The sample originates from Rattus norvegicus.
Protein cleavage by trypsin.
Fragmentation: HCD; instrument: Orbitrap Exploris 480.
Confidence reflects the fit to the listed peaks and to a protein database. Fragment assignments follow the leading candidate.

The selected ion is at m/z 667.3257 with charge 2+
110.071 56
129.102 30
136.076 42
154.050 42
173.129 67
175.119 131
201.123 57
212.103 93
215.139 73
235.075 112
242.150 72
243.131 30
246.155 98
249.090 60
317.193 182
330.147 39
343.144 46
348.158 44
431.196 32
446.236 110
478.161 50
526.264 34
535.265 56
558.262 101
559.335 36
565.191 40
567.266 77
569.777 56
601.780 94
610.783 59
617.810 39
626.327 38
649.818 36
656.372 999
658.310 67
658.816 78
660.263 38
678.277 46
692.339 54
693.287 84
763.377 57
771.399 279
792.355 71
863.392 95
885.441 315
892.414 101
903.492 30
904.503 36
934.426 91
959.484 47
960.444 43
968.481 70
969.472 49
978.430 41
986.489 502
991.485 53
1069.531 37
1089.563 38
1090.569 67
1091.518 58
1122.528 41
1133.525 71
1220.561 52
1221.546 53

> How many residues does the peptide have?
Residue count: 12.

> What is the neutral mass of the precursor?
Result 1332.637 Da; calc: (m/z − 1.00728) × 2.

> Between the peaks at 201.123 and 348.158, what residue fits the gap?
Gap: 147.035 | Match: methionine (M) with oxidation | Residue mass: 147.035

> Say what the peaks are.
mz,ion
175.12,y1
246.16,y2
317.19,y3
446.24,y4
656.37,y6
771.40,y7
885.44,y8
986.49,y9
1133.53,y10
567.27,y10++
1220.56,y11
610.78,y11++
201.12,b2
348.16,b3
678.28,b6
968.48,y9-H2O
969.47,y9-NH3
1069.53,y10-CH4SO
535.27,y10-CH4SO++
558.26,y10-H2O++
601.78,y11-H2O++
330.15,b3-H2O
431.20,b4-H2O
660.26,b6-H2O
173.13,a2
658.82,precursor-NH3++
235.08,internal-SM(ox)
249.09,internal-M(ox)T
478.16,internal-M(ox)TND

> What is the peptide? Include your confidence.
LSM(ox)TNDPLEAAR (99%)

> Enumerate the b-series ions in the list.
b2, b3 and b6.

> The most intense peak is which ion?
The identity of the m/z 656.372 peak is y6: the last 6 residues (PLEAAR), charge 1+.